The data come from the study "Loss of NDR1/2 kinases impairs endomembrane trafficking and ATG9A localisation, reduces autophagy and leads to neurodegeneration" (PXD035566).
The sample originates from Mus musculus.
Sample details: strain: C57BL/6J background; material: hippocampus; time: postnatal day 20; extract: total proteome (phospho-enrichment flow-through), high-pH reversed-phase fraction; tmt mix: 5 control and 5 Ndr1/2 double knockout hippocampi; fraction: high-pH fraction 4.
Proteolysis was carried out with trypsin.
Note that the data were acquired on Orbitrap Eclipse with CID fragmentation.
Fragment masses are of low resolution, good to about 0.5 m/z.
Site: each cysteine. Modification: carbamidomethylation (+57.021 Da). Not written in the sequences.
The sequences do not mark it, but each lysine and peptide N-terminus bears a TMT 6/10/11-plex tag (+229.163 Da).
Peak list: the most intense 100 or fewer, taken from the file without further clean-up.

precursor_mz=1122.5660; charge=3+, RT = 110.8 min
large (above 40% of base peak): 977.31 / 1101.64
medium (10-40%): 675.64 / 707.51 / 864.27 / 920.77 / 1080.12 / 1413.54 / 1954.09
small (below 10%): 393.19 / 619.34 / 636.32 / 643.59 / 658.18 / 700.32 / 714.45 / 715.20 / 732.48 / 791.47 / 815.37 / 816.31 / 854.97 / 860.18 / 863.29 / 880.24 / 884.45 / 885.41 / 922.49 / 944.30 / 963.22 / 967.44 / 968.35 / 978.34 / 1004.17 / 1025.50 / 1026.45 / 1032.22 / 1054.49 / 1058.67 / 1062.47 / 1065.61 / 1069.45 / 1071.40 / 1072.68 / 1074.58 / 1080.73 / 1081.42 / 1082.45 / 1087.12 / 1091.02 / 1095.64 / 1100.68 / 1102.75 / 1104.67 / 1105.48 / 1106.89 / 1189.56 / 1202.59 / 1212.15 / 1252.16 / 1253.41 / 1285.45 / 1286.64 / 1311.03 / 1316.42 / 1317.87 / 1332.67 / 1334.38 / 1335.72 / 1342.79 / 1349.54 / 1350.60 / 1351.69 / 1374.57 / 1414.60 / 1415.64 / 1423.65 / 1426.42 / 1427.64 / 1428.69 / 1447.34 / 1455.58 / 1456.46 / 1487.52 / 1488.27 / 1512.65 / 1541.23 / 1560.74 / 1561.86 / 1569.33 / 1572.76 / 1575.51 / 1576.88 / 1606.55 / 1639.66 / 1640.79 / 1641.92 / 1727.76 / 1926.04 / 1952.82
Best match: YPELPAREELPSDLLPPTSSPM(+15.99)PSPM(+15.99)PR, 0.90
Formula: C146[13C]4H238N35[15N]O47S2
Precursor error: -3.7 ppm
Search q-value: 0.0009
Neutral mass: 3364.676 Da
Assigned peaks:
b1: 393.19
b3: 619.34
y13++: 707.51
b13++: 864.27
b14++: 920.77
b15++: 977.31
b16++: 1025.50
y20++: 1091.02
a9: 1286.64
y12: 1316.42
y24++: 1317.87
y25++: 1374.57
y13: 1413.54
y13 isotope: 1414.60
y27++: 1487.52
y15: 1639.66